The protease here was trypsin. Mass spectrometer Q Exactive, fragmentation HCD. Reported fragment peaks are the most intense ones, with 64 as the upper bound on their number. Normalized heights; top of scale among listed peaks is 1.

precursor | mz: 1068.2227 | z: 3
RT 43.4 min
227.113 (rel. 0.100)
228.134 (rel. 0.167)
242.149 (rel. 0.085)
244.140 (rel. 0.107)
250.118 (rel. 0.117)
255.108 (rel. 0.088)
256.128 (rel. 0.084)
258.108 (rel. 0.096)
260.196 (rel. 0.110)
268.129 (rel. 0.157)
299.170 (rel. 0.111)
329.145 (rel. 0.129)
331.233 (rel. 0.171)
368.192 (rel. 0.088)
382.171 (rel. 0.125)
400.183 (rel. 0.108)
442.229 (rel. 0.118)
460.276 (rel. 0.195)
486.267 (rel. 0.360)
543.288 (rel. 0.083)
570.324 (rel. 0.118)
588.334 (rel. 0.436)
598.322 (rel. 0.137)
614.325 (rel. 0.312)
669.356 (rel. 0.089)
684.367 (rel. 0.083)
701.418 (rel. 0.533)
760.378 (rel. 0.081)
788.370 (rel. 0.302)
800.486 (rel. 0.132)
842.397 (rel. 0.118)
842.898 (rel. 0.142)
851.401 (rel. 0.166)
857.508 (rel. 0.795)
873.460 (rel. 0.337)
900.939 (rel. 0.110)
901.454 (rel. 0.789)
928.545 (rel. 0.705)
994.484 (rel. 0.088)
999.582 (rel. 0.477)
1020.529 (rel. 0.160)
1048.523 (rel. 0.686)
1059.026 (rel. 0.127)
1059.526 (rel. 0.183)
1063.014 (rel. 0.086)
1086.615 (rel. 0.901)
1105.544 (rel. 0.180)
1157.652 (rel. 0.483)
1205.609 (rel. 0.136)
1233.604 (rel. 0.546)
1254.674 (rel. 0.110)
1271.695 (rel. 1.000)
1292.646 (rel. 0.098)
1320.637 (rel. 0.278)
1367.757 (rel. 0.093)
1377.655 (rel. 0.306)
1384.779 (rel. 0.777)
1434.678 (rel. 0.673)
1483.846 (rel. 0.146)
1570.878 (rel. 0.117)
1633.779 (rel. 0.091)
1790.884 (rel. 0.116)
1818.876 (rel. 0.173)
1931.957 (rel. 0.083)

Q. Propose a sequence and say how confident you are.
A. SRLEGAC(pam)IFGQSGGPTSVINASAAGVIQEALK
Match confidence: highly likely, 90%

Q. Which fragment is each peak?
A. 260.196 (y2) | 331.233 (y3) | 460.276 (y4) | 588.334 (y5) | 701.418 (y6) | 800.486 (y7) | 857.508 (y8) | 928.545 (y9) | 999.582 (y10) | 1086.615 (y11) | 1157.652 (y12) | 1271.695 (y13) | 1384.779 (y14) | 1483.846 (y15) | 1570.878 (y16) | 244.140 (b2) | 486.267 (b4) | 543.288 (b5) | 614.325 (b6) | 788.370 (b7) | 901.454 (b8) | 1048.523 (b9) | 1105.544 (b10) | 1233.604 (b11) | 1320.637 (b12) | 1377.655 (b13) | 1434.678 (b14) | 1818.876 (b18) | 1931.957 (b19) | 1059.026 (b21^2) | 570.324 (y5-18) | 1254.674 (y13-17) | 1367.757 (y14-17) | 227.113 (b2-17) | 442.229 (b8-18^2) | 851.401 (b17-18^2) | 900.939 (b18-18^2) | 760.378 (a7) | 873.460 (a8) | 1020.529 (a9) | 1205.609 (a11) | 1292.646 (a12) | 1790.884 (a18) | 228.134 (internal IN) | 242.149 (internal IQ) | 256.128 (internal GPT) | 258.108 (internal QE) | 299.170 (internal INA) | 329.145 (internal QEA) | 1059.526 (b21^2 M+1)

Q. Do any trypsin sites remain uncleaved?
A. After R2; 1 in total.

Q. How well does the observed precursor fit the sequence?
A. The calculated value is m/z 1068.2223, and the resulting error is +0.3 ppm.

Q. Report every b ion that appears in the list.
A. b2, b4, b5, b6, b7, b8, b9, b10, b11, b12, b13, b14, b18, b19 and b21.